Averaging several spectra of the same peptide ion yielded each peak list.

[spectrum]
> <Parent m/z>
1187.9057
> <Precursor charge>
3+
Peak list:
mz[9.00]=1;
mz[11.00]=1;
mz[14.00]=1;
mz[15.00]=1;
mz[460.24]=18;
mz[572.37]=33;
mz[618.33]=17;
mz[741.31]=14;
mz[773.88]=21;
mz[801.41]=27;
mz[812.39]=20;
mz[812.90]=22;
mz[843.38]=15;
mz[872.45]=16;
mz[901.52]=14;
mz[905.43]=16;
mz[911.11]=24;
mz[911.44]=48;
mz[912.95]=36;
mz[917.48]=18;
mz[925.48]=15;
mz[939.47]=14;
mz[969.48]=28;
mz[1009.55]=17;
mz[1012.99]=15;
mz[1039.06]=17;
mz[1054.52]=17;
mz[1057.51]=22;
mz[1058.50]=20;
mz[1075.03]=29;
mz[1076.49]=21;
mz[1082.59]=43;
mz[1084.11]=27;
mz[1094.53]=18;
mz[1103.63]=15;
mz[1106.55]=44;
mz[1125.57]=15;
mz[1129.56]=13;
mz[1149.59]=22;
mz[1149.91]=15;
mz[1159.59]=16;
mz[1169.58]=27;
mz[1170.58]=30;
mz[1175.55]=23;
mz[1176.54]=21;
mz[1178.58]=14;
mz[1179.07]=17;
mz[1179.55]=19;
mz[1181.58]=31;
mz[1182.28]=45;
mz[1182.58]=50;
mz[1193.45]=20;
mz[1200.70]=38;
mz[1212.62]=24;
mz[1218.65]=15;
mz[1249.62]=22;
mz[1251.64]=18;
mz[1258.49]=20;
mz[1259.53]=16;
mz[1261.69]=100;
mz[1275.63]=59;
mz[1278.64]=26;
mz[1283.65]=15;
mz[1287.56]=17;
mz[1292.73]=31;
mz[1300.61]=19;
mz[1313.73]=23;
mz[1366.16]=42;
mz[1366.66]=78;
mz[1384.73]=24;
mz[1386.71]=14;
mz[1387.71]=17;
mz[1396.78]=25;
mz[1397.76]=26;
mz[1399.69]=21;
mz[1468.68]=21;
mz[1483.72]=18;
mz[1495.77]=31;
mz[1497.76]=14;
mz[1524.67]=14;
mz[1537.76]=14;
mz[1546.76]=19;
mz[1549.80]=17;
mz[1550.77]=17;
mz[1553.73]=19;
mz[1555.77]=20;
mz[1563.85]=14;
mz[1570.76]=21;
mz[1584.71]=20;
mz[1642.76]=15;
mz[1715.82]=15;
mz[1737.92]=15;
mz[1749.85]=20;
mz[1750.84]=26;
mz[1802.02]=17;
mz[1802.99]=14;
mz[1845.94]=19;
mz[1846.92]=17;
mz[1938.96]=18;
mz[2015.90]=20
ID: DRPEQ(deam)DFLGIEVHSPGVGAC(cam)LASAHEEGLSNLR, probability 70%; DRPEQDFLGIEVHSPGVGAC(cam)LASAHEEGLSN(deam)LR, probability 10%; DR(cit)PEQDFLGIEVHSPGVGAC(cam)LASAHEEGLSNLR, probability 10%
These differ only in where the modification sits.
Species: Escherichia coli
Annotation, taking the likeliest candidate:
- b14^2, 812.90
- y8, 917.48
- b17^2, 939.47
- y19^2, 969.48
- y20^2, 1012.99
- y9, 1054.52
- b20-NH3^2, 1075.03
- y10, 1125.57
- y32^3, 1149.59
- y32^3 13C, 1149.91
- b22^2, 1175.55
- p-NH3^3, 1182.28
- y11, 1212.62
- y12, 1283.65
- b26^2, 1387.71
- y13, 1396.78
- b13, 1537.76

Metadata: Organism of origin: Escherichia coli. Fragmentation technique: HCD.